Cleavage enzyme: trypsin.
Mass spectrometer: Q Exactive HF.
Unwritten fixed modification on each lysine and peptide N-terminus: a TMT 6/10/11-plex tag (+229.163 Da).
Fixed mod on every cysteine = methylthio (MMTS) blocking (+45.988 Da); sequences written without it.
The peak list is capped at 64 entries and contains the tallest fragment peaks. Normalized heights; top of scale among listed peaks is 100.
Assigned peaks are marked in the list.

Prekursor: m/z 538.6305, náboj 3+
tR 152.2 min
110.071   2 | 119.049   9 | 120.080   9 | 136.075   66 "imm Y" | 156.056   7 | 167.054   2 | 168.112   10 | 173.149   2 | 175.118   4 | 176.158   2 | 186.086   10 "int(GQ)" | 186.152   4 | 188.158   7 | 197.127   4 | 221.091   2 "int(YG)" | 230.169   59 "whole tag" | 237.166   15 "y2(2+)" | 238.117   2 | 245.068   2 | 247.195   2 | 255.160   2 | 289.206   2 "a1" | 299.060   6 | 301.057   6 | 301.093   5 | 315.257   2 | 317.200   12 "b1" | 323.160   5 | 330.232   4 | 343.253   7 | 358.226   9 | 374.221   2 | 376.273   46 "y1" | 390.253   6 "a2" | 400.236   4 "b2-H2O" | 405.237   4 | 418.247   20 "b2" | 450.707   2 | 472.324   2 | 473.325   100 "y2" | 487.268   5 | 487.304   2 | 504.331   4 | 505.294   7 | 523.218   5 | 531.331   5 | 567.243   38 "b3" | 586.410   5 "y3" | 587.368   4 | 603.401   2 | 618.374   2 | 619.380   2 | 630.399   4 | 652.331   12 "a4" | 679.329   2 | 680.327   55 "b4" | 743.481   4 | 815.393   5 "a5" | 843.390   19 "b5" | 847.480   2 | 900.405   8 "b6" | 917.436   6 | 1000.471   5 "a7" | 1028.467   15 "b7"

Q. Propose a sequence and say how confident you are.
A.
* STCLYGQLPK - 0.99

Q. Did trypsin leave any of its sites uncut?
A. No missed cleavages.

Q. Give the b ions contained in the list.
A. b1, b2, b3, b4, b5, b6 and b7.

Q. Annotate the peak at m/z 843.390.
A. For m/z 843.390, the assignment is b5: the first 5 residues (STCLY), charge 1+.

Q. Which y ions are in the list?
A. y1, y2 and y3.